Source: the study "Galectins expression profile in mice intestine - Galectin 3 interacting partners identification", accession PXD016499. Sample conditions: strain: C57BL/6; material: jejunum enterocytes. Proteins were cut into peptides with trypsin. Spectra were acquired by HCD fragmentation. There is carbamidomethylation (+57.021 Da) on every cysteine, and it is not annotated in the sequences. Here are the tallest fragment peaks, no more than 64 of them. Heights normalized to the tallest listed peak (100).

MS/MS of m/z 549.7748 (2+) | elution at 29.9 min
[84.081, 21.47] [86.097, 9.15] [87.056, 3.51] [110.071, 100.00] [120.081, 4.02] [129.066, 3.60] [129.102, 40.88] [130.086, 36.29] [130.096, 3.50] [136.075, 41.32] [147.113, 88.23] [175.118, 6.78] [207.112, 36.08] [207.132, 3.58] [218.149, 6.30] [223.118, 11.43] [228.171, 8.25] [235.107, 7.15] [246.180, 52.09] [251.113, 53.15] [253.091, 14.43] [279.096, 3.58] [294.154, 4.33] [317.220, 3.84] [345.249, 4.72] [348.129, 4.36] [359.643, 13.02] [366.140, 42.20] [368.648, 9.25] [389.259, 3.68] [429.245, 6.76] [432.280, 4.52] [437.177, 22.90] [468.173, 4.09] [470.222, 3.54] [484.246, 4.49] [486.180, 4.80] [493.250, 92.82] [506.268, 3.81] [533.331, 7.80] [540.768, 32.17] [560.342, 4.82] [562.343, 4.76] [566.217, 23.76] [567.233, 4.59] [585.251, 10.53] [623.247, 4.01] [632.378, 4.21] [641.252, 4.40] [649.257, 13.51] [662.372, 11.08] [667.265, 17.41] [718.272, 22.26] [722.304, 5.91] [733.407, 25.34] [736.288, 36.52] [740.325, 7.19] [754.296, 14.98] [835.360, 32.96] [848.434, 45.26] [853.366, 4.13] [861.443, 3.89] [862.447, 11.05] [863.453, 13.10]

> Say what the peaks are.
84.081  K-NH3 immonium
110.071  H immonium
129.102  y1-H2O
130.086  y1-NH3
147.113  y1
223.118  a2
228.171  y2-H2O
246.180  y2
251.113  b2
253.091  int(HD)
345.249  y3
348.129  b3-H2O
366.140  b3
368.648  b7-H2O^2
432.280  y4
437.177  b4
484.246  y9-H2O^2
493.250  y9^2
533.331  y5
540.768  prec-H2O^2
566.217  b5
649.257  b6-H2O
662.372  y6
667.265  b6
733.407  y7
736.288  b7-H2O
754.296  b7
835.360  b8-H2O
848.434  y8
853.366  b8

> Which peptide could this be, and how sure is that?
[Acetyl]-AHDAETSVVK
Estimated probability: 99%

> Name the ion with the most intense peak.
It is H immonium at m/z 110.071: the immonium ion of histidine.

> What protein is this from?
Calpain-13 (Capn13, Q3UW68), residues 2 to 11.

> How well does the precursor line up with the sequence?
Since the calculated m/z is 549.7749, the error works out to -0.2 ppm.

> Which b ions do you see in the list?
b2, b3, b4, b5, b6, b7 and b8.